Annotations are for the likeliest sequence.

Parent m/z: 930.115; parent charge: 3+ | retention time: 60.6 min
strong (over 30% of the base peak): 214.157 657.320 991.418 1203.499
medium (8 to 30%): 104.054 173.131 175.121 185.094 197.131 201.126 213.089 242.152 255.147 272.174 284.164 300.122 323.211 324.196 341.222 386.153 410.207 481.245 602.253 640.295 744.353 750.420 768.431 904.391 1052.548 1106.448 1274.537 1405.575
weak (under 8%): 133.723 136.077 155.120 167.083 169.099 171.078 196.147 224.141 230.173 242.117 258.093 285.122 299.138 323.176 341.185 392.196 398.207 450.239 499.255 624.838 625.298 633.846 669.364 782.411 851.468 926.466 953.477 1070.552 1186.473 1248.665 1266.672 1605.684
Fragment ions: 175.121 = y1, 272.174 = y2, 657.320 = y5, 744.353 = y6, 904.391 = y7, 991.418 = y8, 1106.448 = y9, 1203.499 = y10, 602.253 = y10^2, 1274.537 = y11, 1405.575 = y12, 1605.684 = y14, 242.152 = b2, 341.222 = b3, 669.364 = b7, 768.431 = b8, 1070.552 = b12, 255.147 = y2-NH3, 640.295 = y5-NH3, 1186.473 = y10-NH3, 224.141 = b2-H2O, 323.211 = b3-H2O, 324.196 = b3-NH3, 750.420 = b8-H2O, 851.468 = b9-H2O, 1052.548 = b12-H2O, 1266.672 = b14-H2O, 214.157 = a2, 167.083 = internal PS-H2O, 169.099 = internal AP, 173.131 = internal VT-CO, 185.094 = internal PS, 201.126 = internal VT, 213.089 = internal PD, 242.117 = internal SGP, 258.093 = internal PC(cam), 284.164 = internal PSV, 300.122 = internal PDS, 341.185 = internal VSGP, 386.153 = internal PC(cam)Q, 499.255 = internal PSVTGG, 104.054 = imm M
Best hit: QIVSGPSVTGGSITVMAPDSC(cam)SPC(cam)QPR
Certainty: 0.99
Next best: none in contention
Modifications: carbamidomethylation on C21 and carbamidomethylation on C24 | Matched intensity: 81% | Bonds covered: 16 of 26

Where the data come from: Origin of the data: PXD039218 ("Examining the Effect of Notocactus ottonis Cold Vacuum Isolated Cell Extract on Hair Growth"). Experimental condition: organism: Mus musculus; material: skin; treatment: vehicle (propylene glycol, ethanol, water); time: 1 week; fraction: 4. Digested with trypsin. Acquired on Q Exactive with HCD.